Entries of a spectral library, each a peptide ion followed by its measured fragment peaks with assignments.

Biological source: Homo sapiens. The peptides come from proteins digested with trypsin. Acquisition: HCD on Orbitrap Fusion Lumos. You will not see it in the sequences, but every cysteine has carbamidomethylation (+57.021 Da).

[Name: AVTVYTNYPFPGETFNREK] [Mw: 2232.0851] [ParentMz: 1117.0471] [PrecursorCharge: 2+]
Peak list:
171.112 : 20% = b2
173.128 : 13% = internal VT-CO
183.113 : 5% = internal VT-H2O
201.123 : 13% = internal VT
216.097 : 7% = internal TN
254.150 : 52% = b3-H2O
265.118 : 6% = internal YT
272.160 : 50% = b3
325.223 : 10%
343.233 : 7% = a4
346.177 : 6% = internal TVY-H2O
353.218 : 36% = b4-H2O
361.151 : 6% = internal YTN-H2O
364.187 : 8% = internal TVY
371.229 : 18% = b4
379.161 : 12% = internal YTN
417.214 : 8%
435.223 : 6%
514.228 : 5%
516.281 : 5% = b5-H2O
534.292 : 6% = b5
542.224 : 7% = internal YTNY
617.328 : 6% = b6-H2O
794.416 : 13% = y6
912.446 : 6% = b8
932.437 : 6%
949.435 : 6%
1060.507 : 6% = y9-NH3
1077.532 : 52% = y9
1081.429 : 10%
1193.558 : 9%
1224.596 : 6% = y10
1304.636 : 11% = y11-NH3
1321.652 : 100% = y11
1484.717 : 17% = y12
1598.761 : 12% = y13
1599.762 : 15% = y13 M+1
1699.808 : 18% = y14
1862.866 : 9% = y15
1863.876 : 18% = y15 M+1
END
Certainty: very high

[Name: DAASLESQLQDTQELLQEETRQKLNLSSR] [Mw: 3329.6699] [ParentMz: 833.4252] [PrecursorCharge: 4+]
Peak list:
159.076 : 27% = a2
173.128 : 13% = internal SL-CO
175.119 : 12% = y1
178.262 : 100%
187.071 : 34% = b2
187.144 : 10%
199.180 : 19%
201.123 : 10% = internal SL
212.103 : 14%
216.098 : 18% = internal SQ
243.133 : 8% = internal LE
258.108 : 21% = b3
262.151 : 47% = y2
309.119 : 9%
327.130 : 31% = b4-H2O
345.141 : 12% = b4
440.214 : 9% = b5-H2O
465.282 : 10%
644.280 : 11%
758.416 : 9%
759.405 : 14%
779.371 : 9%
794.924 : 13% = y13++
851.466 : 15% = y14++
878.439 : 15%
908.004 : 9% = y15++
933.473 : 15%
972.528 : 11% = y16++
1002.529 : 11%
1003.521 : 16%
1036.557 : 9% = y17++
1046.556 : 10%
1087.081 : 22% = y18++
1109.537 : 8%
1110.546 : 11%
1144.594 : 27% = y19++
1192.578 : 8%
1200.108 : 11% = y20-NH3++
1208.625 : 21% = y20++
1265.163 : 18% = y21++
END
Certainty: very high

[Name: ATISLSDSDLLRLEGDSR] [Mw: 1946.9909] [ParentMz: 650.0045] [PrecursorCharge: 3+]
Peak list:
155.070 : 6%
173.092 : 17% = b2
173.128 : 17% = internal IS-CO
175.119 : 16% = y1
177.112 : 5%
178.264 : 16%
187.144 : 12% = internal TI-CO
197.129 : 4% = internal TI-H2O
201.123 : 15% = internal IS
215.139 : 4% = internal TI
256.166 : 5%
262.151 : 100% = y2
268.166 : 14% = b3-H2O
284.161 : 11%
337.187 : 4%
355.198 : 10% = b4-H2O
373.208 : 5% = b4
413.203 : 8%
434.200 : 4% = y4
447.256 : 6%
529.801 : 10% = y9++
544.789 : 4%
630.832 : 17% = y11++
633.357 : 5%
688.344 : 7%
702.361 : 5%
702.861 : 5%
731.861 : 45% = y13++
759.406 : 5%
788.402 : 23% = y14++
797.450 : 4%
815.401 : 4% = y7-NH3
822.912 : 5% = y15-H2O++
823.418 : 6% = y15-H2O++ M+1
831.918 : 81% = y15++
888.461 : 15% = y16++
999.509 : 9%
1201.569 : 11%
1314.654 : 6%
1401.687 : 18%
END
Certainty: very high

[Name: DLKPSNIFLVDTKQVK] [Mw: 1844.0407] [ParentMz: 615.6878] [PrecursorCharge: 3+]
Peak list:
157.133 : 8%
159.091 : 10%
169.097 : 10%
169.134 : 8%
173.129 : 15%
175.119 : 28%
178.261 : 100%
183.113 : 8%
183.149 : 7%
185.129 : 8%
185.165 : 8%
187.144 : 7%
200.139 : 13%
201.123 : 26% = a2
209.092 : 8%
215.139 : 9%
223.108 : 9%
226.118 : 16%
227.103 : 8%
229.118 : 7% = b2
233.165 : 7%
242.186 : 8%
244.165 : 11%
288.203 : 9%
299.135 : 15% = internal PSN
346.180 : 7%
374.239 : 10% = y3
412.220 : 12% = internal PSNI
603.381 : 11% = y5
655.340 : 22% = b6
672.370 : 8% = internal PSNIFL
718.408 : 25% = y6
768.427 : 18% = b7
817.476 : 19% = y7
882.563 : 10%
883.559 : 11%
889.463 : 9%
930.556 : 13% = y8
1077.628 : 9% = y9
1078.629 : 9% = y9 M+1
END
Certainty: very high